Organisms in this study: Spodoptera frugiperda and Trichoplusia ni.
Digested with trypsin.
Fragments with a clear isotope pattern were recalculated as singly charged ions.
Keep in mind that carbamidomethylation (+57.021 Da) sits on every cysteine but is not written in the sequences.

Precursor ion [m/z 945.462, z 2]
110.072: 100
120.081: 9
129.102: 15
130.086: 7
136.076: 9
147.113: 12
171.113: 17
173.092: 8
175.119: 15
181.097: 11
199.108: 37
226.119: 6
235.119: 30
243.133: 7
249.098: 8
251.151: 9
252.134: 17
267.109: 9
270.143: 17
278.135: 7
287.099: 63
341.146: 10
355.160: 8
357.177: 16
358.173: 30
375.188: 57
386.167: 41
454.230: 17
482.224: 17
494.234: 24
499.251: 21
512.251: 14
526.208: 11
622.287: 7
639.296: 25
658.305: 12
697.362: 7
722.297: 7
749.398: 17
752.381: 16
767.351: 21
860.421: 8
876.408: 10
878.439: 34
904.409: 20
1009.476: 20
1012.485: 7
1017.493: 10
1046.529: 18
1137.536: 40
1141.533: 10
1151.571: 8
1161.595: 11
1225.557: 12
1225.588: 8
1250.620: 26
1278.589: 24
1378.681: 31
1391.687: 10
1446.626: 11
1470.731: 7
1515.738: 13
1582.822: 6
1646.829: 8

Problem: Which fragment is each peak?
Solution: H immonium 110.07, int(PT-CO) 171.11, int(TA) 173.09, int(PT-H2O) 181.10, int(PT) 199.11, int(HP) 235.12, int(HE-H2O) 249.10, int(LH) 251.15, int(PTA-H2O) 252.13, int(HE) 267.11, int(PTA) 270.14, y3 278.14, b3 287.10, y4-H2O 357.18, a4 358.17, y4 375.19, b4 386.17, b5-NH3 482.22, y5-H2O 494.23, b5 499.25, y5 512.25, int(HEMQ) 526.21, b7 749.40, b8-H2O 860.42, b8 878.44, b9 1009.48, y9 1012.49, b10 1137.54, y10 1141.53, b11 1250.62, y11 1278.59, b12 1378.68, y12 1391.69, b13 1515.74

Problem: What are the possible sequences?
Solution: DGNVLLHEMQIQHPTAS
How sure: 99%
Could also be: -

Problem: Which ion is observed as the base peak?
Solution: m/z 110.072 = H immonium; the immonium ion of histidine.

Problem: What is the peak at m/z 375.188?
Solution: The ion observed at m/z 375.188 is y4. It represents the last 4 residues (PTAS), charge 1+.

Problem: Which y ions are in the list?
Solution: y3, y4, y5, y9, y10, y11 and y12.

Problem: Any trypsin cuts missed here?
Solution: None present.